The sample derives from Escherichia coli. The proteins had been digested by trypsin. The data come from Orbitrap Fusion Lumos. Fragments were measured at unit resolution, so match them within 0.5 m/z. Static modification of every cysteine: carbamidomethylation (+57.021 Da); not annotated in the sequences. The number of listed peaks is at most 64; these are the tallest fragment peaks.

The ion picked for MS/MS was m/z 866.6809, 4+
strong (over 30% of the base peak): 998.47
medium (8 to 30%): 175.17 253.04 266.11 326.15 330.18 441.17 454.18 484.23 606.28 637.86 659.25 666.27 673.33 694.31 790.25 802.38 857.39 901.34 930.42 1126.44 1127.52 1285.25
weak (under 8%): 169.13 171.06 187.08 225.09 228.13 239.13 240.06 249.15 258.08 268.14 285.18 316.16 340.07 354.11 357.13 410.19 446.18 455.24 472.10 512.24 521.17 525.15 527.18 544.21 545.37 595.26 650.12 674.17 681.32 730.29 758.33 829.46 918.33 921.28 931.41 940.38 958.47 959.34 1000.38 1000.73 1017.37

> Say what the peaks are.
y1 +R at 175.17; y4 +ASL at 446.18; y6 +QV at 673.33; y7 +E at 802.38; y9 +PV at 998.47; y10 +Q at 1126.44; b2 +QR at 285.18; b4 +QV at 512.24; b5 +M[+15.9949] at 659.25; b5^2 at 330.18; b6 +V at 758.33; b7 +Y at 921.28; b10^2 +THD at 637.86; b11^2 +S at 681.32; y3-H2O at 357.13; y5-H2O at 527.18; b2-NH3 at 268.14; a4 at 484.23; y8 or y17-H2O^2 at 901.34; y6+i at 674.17; y10+i at 1127.52

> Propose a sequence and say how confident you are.
QRQVM[+15.9949]VYTHDSIGLGEDGPTHQPVEQVASLR
How sure: 0.99
Close rivals: nothing close

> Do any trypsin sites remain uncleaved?
Total missed: 1 (after R2).

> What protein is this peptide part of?
Transketolase 1 (tktA, P27302), residues 453 to 483.

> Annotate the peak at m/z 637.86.
Ion b10^2 is the peak at m/z 637.86: the first 10 residues (QRQVMVYTHD), charge 2+.